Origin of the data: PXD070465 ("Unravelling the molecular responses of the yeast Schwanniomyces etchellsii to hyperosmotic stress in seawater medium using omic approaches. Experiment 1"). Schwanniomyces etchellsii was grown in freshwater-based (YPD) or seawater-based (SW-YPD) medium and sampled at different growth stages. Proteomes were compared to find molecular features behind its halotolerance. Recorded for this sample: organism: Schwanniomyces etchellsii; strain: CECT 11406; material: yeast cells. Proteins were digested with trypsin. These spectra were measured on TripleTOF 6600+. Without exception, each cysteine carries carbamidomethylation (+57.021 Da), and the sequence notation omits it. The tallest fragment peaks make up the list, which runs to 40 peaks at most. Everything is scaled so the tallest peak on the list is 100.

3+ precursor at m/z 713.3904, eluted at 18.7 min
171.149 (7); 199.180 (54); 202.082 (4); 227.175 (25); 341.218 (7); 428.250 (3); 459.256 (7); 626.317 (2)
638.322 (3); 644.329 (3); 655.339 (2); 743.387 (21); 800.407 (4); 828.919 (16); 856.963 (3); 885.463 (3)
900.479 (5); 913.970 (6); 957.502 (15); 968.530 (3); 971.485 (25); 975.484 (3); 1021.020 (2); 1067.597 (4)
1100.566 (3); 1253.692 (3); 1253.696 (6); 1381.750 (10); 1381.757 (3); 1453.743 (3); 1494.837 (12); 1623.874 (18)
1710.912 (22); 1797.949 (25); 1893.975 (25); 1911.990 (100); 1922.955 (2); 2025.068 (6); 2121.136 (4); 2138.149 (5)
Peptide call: LINSSEIQSVVRPAGQPSQK (prob. 99%)
Calculated monoisotopic mass: 2137.1491 Da | Mass error: +0.1 ppm | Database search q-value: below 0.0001
Assigned peaks: 199.180 is a_2; 202.082 is int. NS; 227.175 is b_2; 341.218 is b_3; 428.250 is b_4; 459.256 is y_4; 626.317 is b_6-18; 644.329 is b_6; 885.463 is b_8; 968.530 is y_9; 1067.597 is y_10; 1253.696 is y_12; 1381.757 is y_13; 1494.837 is b_14; 1623.874 is y_15; 1710.912 is y_16; 1797.949 is y_17; 1893.975 is y_18-18; 1911.990 is y_18; 2025.068 is y_19; 2138.149 is prec